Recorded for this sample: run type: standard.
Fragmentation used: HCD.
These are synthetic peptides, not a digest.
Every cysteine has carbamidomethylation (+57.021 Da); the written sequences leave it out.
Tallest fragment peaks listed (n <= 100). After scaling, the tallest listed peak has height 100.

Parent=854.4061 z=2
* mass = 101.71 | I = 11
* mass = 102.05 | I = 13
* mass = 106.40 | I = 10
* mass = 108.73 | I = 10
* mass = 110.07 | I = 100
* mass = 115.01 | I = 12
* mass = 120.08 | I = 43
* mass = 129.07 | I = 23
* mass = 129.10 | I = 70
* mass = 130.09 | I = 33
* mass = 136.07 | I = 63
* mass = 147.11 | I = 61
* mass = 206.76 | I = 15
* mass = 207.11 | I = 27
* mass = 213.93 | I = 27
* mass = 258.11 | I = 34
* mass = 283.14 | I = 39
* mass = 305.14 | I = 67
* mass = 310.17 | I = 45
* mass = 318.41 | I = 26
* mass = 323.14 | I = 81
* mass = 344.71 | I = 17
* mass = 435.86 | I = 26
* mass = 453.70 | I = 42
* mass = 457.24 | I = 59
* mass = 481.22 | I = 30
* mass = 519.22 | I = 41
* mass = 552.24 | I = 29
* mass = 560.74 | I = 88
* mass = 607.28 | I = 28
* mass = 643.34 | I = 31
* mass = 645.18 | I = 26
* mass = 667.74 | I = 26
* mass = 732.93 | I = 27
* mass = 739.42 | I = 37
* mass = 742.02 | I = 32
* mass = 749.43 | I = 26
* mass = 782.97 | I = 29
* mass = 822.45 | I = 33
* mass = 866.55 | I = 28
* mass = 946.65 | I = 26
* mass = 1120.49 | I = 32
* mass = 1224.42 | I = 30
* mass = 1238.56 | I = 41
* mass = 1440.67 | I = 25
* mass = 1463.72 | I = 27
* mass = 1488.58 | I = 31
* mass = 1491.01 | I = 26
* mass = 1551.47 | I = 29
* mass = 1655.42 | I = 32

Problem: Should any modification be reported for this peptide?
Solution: No, there is none to report.

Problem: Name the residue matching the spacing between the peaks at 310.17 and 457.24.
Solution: A residue mass of 147.07, that of phenylalanine (F), matches the observed gap of 147.07.

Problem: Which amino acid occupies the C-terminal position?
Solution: Lysine, K.

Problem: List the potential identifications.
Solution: GQHFHGQNMTIFYK (0.99)

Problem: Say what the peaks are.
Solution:
147.11	y1
310.17	y2
457.24	y3
323.14	b3
453.70	b8^2+
519.22	b9^2+
129.10	y1-H2O
130.09	y1-NH3
305.14	b3-H2O
560.74	b10-H2O^2+
110.07	immonium H
120.08	immonium F
136.07	immonium Y

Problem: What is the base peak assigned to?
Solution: m/z 110.07 is due to immonium H, that is, the immonium ion of histidine.

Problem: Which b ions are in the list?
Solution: b3, b8 and b9.

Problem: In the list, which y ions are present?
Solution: y1, y2 and y3.

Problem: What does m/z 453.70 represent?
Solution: m/z 453.70 = b8^2+; the first 8 residues (GQHFHGQN), charge 2+.